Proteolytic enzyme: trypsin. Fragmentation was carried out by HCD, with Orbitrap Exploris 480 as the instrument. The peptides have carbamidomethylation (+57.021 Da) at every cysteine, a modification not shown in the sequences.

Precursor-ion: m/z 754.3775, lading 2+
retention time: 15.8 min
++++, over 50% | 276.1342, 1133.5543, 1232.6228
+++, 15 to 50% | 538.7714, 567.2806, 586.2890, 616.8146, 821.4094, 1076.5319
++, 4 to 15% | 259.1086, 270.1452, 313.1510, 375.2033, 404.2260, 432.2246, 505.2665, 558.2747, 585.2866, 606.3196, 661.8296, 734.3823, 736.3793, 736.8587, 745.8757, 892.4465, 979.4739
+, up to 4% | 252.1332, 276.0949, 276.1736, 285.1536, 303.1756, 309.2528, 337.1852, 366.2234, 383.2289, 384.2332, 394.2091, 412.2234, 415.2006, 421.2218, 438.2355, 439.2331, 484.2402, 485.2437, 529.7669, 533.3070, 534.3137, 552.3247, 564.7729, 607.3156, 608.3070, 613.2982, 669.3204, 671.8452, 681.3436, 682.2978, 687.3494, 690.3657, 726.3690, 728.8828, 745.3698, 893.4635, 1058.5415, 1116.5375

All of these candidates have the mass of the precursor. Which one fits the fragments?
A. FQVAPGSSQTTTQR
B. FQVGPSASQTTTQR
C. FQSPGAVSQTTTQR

B fits best.

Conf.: 0.99
Ion assignments:
303.1756	y2
404.2260	y3
505.2665	y4
606.3196	y5
734.3823	y6
821.4094	y7
892.4465	y8
979.4739	y9
1076.5319	y10
538.7714	y10^2
1133.5543	y11
567.2806	y11^2
1232.6228	y12
616.8146	y12^2
276.1342	b2
375.2033	b3
432.2246	b4
687.3494	b7
529.7669	y10-H2O^2
1116.5375	y11-NH3
558.2747	y11-H2O^2
608.3070	y12-NH3^2
671.8452	y13-H2O^2
259.1086	b2-NH3
415.2006	b4-NH3
745.3698	prec-H2O^2
285.1536	internal-QVG
313.1510	internal-GPSA
745.8757	prec-H2O^2 iso1